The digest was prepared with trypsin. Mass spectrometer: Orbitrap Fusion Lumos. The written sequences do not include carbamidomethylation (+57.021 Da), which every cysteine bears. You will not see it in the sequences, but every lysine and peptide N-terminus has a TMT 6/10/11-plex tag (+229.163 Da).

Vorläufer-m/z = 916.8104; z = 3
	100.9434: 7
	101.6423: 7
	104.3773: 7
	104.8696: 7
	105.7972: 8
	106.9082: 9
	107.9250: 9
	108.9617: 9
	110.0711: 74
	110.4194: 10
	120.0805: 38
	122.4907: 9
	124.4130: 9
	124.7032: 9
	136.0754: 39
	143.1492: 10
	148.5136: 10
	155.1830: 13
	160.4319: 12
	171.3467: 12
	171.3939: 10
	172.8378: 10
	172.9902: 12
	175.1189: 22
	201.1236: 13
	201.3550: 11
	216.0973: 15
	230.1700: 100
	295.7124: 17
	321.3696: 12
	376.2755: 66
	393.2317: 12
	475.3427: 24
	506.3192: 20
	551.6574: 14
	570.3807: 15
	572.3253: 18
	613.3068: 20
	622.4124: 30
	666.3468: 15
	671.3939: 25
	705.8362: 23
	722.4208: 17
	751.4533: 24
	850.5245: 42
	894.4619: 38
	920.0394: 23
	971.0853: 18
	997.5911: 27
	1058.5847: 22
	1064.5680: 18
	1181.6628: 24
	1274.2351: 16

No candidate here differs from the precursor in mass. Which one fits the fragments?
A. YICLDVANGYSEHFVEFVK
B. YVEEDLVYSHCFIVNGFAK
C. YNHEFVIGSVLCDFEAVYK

Chosen: A (YICLDVANGYSEHFVEFVK).

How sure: near certain, 99%
Matched peaks: [(376.2755, "y1"), (475.3427, "y2"), (622.4124, "y3"), (751.4533, "y4"), (850.5245, "y5"), (997.5911, "y6"), (393.2317, "b1"), (506.3192, "b2"), (666.3468, "b3"), (894.4619, "b5"), (1064.5680, "b7"), (110.0711, "immonium H"), (120.0805, "immonium F"), (136.0754, "immonium Y"), (230.1700, "intact tag")]